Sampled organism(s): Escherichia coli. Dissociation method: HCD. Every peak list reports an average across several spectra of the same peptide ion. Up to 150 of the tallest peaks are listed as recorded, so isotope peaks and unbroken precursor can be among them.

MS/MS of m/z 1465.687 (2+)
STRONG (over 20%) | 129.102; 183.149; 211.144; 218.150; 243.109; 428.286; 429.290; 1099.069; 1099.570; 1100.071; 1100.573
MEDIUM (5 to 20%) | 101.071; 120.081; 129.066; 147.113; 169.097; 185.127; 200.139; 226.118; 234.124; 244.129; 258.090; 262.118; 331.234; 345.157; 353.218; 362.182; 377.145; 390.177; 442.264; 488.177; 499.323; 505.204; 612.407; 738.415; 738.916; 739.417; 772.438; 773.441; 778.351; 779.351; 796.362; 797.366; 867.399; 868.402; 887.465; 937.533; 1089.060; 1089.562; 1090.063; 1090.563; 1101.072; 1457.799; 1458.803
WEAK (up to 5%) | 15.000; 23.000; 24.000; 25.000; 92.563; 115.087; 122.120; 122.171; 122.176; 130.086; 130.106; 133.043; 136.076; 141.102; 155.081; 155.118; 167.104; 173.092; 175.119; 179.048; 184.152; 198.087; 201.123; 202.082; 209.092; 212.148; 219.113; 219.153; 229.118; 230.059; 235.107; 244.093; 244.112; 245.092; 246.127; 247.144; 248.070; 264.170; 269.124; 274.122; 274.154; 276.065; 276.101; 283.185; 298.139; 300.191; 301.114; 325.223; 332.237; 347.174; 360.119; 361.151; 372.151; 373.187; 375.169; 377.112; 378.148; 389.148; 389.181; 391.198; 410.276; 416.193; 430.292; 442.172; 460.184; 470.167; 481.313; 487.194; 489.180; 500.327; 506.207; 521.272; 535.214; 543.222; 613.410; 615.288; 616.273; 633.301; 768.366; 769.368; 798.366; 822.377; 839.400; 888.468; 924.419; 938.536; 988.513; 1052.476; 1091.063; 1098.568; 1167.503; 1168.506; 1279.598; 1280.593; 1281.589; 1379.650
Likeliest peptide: GANFDKYAGQDIVSNASCTTN[Deamidated]C[Carbamidomethyl]LAPLAK (very high)
Calculated mass: 2929.3586 Da; Intensity explained: 63%; Backbone bonds with an ion: 22 of 27; Protein: Glyceraldehyde-3-phosphate dehydrogenase A (gapA, P0A9B2); Stretches of unproven order: G1-A2, S14-A16, S17-T19
Peak labels: 101.07: a2, 120.08: imm F, 129.07: b2, 129.10: y1-H2O, 130.09: y1-NH3, 130.11: y1-H2O iso1, 133.04: imm C(cam), 136.08: imm Y, 141.10: int. AP-CO, 147.11: y1, 169.10: int. AP, 183.15: int. PL-CO, 184.15: int. PL-CO iso1, 185.13: int. LA, 200.14: y2-H2O, 201.12: y2-NH3, 202.08: int. SN, 211.14: int. PL, 212.15: int. PL iso1, 218.15: y2, 219.15: y2 iso1, 229.12: int. DI, 234.12: int. NF-CO, 235.11: int. YA, 243.11: b3, 244.09: int. QD, 244.11: b3 iso1, 244.13: int. DK, 246.13: int. C[Carbamidomethyl]L-CO, 248.07: int. N[Deamidated]C[Carbamidomethyl]-CO, 262.12: int. NF, 274.12: int. C[Carbamidomethyl]L, 276.07: int. N[Deamidated]C[Carbamidomethyl], 300.19: int. IVS, 301.11: int. GQD, 331.23: y3, 332.24: y3 iso1, 345.16: int. C[Carbamidomethyl]LA, 353.22: int. APLA, 362.18: a4, 372.15: int. AGQD, 377.11: int. TN[Deamidated]C[Carbamidomethyl], 377.15: int. NFD, 378.15: int. NFD iso1, 389.15: int. N[Deamidated]C[Carbamidomethyl]L, 390.18: b4, 391.20: int. FDK, 410.28: y4-H2O, 428.29: y4, 429.29: y4 iso1, 430.29: y4 iso2, 460.18: int. N[Deamidated]C[Carbamidomethyl]LA, 487.19: b5-H2O, 488.18: b5-NH3, 489.18: b5-NH3 iso1, 499.32: y5, 500.33: y5 iso1, 505.20: b5, 506.21: b5 iso1, 612.41: y6, 613.41: y6 iso1, 615.29: b6-H2O, 616.27: b6-NH3, 633.30: b6, 768.37: a7, 769.37: a7 iso1, 772.44: y7, 773.44: y7 iso1, 778.35: b7-H2O, 779.35: b7-H2O iso1, 796.36: b7, 797.37: b7 iso1, 798.37: b7 iso2, 839.40: a8, 867.40: b8, 868.40: b8 iso1, 887.47: y8, 888.47: y8 iso1, 924.42: b9, 988.51: y9, 1052.48: b10, 1167.50: b11, 1168.51: b11 iso1, 1279.60: y12, 1280.59: b12, 1281.59: b12 iso1, 1379.65: b13